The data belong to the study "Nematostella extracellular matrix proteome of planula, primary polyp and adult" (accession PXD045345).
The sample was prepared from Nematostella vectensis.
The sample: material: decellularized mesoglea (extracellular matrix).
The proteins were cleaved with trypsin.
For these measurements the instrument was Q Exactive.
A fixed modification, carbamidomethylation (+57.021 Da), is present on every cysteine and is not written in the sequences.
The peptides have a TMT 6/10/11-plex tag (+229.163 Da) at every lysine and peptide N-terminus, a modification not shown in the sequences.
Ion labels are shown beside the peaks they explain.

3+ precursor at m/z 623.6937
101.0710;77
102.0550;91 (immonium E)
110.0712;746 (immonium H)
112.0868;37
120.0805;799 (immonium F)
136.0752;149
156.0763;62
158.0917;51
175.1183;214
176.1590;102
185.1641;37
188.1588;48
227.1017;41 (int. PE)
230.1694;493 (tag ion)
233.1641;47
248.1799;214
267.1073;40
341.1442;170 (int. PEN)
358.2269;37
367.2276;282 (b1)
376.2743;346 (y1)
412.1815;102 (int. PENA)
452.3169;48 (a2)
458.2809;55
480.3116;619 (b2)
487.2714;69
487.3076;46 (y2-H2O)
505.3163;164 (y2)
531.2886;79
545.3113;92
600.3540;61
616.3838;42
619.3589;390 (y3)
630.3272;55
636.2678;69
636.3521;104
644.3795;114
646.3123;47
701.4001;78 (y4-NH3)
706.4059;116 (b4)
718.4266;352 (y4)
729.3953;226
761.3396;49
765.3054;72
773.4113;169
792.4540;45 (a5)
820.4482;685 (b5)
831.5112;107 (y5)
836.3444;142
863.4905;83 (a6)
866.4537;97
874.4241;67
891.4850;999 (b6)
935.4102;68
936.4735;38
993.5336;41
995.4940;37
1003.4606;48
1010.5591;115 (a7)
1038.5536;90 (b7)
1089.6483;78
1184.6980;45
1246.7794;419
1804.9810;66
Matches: {"HIPENAFIVNEK": 0.99}
Modified residues: only the fixed ones
Monoisotopic mass: 1868.0562 Da
Mass error: +1.7 ppm
Share of listed intensity explained: 66%
Cleavages seen: 10 of 11
Protein match: Sushi domain-containing protein (NEMVEDRAFT_v1g20002, A7SIF8)
Residues: 158-169
Order not fixed by the main ion series: P3-E4